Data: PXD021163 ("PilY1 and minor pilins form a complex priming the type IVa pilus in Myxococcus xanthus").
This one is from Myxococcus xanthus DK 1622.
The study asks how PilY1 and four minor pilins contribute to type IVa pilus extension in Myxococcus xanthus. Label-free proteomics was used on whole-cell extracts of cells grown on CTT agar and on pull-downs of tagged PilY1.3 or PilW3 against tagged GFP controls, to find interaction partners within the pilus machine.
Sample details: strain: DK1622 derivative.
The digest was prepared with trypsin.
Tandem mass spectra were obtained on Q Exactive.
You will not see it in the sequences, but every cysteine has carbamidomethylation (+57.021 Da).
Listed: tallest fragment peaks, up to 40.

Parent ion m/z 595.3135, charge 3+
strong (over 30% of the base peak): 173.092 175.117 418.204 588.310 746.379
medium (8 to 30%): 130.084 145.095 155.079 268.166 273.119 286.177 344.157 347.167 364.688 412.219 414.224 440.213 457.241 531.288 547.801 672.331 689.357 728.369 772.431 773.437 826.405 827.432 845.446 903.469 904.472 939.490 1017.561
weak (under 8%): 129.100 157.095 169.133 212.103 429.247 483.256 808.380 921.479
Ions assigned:
| m/z | ion |
|---|---|
| 175.117 | y1 +R |
| 347.167 | y3 +GD |
| 418.204 | y4 +A |
| 531.288 | y5 +I |
| 588.310 | y6 +G |
| 689.357 | y7 +T |
| 746.379 | y8 +G |
| 845.446 | y9 +V |
| 173.092 | b2 +AT |
| 344.157 | b4 +GN |
| 457.241 | b5 +I |
| 672.331 | b8 +AGS |
| 826.405 | b10 +PG |
| 939.490 | b11 +L |
| 273.119 | y2-NH3 |
| 728.369 | y8-H2O |
| 364.688 | y8-H2O++ |
| 827.432 | y9-H2O |
| 414.224 | y9-H2O++ |
| 547.801 | y12-H2O++ |
| 155.079 | b2-H2O |
| 212.103 | b3-H2O |
| 440.213 | b5-NH3 |
| 921.479 | b11-H2O |
| 145.095 | a2 |
| 429.247 | a5 |
| 268.166 | PGL internal |
Proposed peptides:
1) ATGNIAGSPGLVGTGIAGDR, 99%
Mass error: -2.1 ppm
Bond coverage: 13 of 19
Protein match: TonB-dependent receptor (MXAN_4746, Q1D365)
Protein positions: 643-662
Order taken from the database: A1-T2, G3-N4, A6-S8, P9-G10, G18-D19